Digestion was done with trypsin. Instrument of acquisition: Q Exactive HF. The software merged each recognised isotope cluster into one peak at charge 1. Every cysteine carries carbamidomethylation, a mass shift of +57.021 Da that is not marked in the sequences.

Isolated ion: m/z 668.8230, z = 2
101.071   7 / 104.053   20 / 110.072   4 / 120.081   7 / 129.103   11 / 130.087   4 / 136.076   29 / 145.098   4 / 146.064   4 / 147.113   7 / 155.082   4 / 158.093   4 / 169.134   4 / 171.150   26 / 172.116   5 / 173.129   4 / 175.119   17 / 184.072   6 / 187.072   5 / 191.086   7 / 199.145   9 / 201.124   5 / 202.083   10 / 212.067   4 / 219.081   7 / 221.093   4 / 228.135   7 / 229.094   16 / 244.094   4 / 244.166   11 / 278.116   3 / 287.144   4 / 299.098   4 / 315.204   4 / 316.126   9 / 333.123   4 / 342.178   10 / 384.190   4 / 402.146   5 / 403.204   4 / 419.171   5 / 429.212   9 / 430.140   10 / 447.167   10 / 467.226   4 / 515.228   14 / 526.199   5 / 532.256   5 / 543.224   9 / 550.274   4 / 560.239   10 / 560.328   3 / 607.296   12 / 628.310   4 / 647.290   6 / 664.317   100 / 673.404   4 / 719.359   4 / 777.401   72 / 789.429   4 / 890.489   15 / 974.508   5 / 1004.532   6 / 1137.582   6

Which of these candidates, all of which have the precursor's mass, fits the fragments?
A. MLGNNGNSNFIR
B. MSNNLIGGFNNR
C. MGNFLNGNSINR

MSNNLIGGFNNR, choice B.

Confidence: 0.99
Assignments: {"Imm-M": 104.053, "Imm-F": 120.081, "y1-17": 158.093, "y1": 175.119, "int(SN-18)": 184.072, "a2": 191.086, "int(SN)": 202.083, "b2": 219.081, "int(NL)": 228.135, "int(NN)": 229.094, "int(SNN)": 316.126, "b3": 333.123, "int(NNL)": 342.178, "y3": 403.204, "a4": 419.171, "int(SNNL)": 429.212, "b4-17": 430.140, "b4": 447.167, "b5-17": 543.224, "y4": 550.274, "y5": 607.296, "y6-17": 647.290, "y6": 664.317, "y7": 777.401, "y8": 890.489, "y9": 1004.532}